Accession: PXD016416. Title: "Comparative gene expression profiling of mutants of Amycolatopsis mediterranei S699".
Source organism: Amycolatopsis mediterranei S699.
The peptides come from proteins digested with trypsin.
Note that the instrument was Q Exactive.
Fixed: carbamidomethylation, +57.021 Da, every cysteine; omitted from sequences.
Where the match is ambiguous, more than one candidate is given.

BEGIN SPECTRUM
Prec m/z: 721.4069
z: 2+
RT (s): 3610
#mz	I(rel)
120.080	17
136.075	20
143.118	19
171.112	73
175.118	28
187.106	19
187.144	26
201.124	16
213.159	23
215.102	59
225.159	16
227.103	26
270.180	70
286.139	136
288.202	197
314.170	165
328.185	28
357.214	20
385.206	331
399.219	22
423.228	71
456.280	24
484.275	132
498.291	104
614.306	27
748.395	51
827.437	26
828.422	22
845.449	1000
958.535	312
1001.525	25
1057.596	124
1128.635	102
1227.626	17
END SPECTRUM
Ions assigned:
y7+: 845.449
b4+: 385.206
y8+: 958.535
y2+: 288.202
b3+: 314.170
int. DVA: 286.139
b5+: 484.275
y9+: 1057.596
y10+: 1128.635
int. VA: 171.112
y7++: 423.228
int. VAV: 270.180
b2+: 215.102
y6+: 748.395
y1+: 175.118
y7-H2O+: 827.437
a5+: 456.280
int. VL: 213.159
y7-NH3+: 828.422
a4+: 357.214
int. VA-CO: 143.118
a2+: 187.106
immonium F: 120.080
ID: VDVAVLPPFTDIR 0.99
PTMs: none | Share of listed intensity explained: 90% | Cleavages seen: 8 of 12 | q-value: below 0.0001 | Protein match: Triosephosphate isomerase (tpiA, A0A9R0U818) | Order not shown by the fragments: V1-D2, P8-D11